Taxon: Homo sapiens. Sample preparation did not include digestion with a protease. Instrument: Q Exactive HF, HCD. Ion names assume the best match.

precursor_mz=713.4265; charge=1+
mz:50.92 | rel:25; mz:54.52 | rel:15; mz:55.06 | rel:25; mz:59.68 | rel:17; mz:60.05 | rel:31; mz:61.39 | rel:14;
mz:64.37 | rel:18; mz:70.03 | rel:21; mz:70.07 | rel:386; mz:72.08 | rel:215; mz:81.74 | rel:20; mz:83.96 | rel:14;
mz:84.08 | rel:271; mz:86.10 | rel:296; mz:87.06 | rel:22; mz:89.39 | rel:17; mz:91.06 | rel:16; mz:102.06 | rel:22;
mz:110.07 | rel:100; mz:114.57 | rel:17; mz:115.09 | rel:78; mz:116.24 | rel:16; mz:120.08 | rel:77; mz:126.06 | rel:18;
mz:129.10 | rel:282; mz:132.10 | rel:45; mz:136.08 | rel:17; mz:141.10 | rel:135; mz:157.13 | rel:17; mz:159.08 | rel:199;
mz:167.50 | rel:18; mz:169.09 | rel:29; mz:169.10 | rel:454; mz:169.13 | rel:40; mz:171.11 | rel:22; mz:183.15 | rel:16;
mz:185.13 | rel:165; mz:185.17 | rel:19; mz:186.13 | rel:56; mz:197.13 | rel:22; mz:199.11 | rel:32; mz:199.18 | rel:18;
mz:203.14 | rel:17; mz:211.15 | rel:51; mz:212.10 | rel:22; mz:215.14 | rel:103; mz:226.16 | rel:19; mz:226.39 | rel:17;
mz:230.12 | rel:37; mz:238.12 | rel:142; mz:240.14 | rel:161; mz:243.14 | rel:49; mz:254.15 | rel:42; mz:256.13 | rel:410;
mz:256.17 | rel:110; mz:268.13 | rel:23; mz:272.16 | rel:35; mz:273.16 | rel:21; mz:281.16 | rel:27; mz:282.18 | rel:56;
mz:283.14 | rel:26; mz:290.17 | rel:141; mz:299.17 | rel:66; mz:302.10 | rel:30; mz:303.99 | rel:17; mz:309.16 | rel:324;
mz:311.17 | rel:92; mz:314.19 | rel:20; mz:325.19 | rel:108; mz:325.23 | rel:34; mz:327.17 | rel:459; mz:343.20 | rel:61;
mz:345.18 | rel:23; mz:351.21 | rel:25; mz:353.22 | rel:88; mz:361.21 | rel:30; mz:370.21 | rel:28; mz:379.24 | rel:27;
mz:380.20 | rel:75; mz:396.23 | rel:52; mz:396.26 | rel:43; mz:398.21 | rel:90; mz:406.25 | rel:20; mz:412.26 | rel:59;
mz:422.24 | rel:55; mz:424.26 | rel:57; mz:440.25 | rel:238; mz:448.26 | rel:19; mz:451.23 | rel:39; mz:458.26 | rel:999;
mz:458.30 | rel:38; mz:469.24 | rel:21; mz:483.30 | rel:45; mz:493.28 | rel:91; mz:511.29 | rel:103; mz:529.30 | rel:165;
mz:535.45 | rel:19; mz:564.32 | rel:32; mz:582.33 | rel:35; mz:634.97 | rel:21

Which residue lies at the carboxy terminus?
The residue is leucine or isoleucine (L/I).

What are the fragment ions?
132.10 y1 | 203.14 y2 | 290.17 y3 | 361.21 y4 | 458.26 y5 | 529.30 y6 | 185.13 b2 | 256.17 b3 | 353.22 b4 | 424.26 b5 | 511.29 b6 | 582.33 b7 | 272.16 y3-H2O | 343.20 y4-H2O | 440.25 y5-H2O | 406.25 b5-H2O | 493.28 b6-H2O | 564.32 b7-H2O | 157.13 a2 | 325.23 a4 | 396.26 a5 | 483.30 a6 | 212.10 internal ASA-H2O | 230.12 internal ASA | 238.12 internal PAS-H2O | 240.14 internal AAP | 256.13 internal PAS | 311.17 internal AAPA | 327.17 internal APAS | 60.05 S immonium | 70.07 P immonium | 86.10 L/I immonium

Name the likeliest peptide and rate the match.
LAAPASAL [95%]

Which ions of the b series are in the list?
b2, b3, b4, b5, b6 and b7.

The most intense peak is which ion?
Ion y5 is the peak at m/z 458.26: the last 5 residues (PASAL), charge 1+.

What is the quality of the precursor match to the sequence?
Theoretical m/z = 713.4192, thus error = +10.2 ppm.

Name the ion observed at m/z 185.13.
At m/z 185.13: b2, corresponding to the first 2 residues (LA), charge 1+.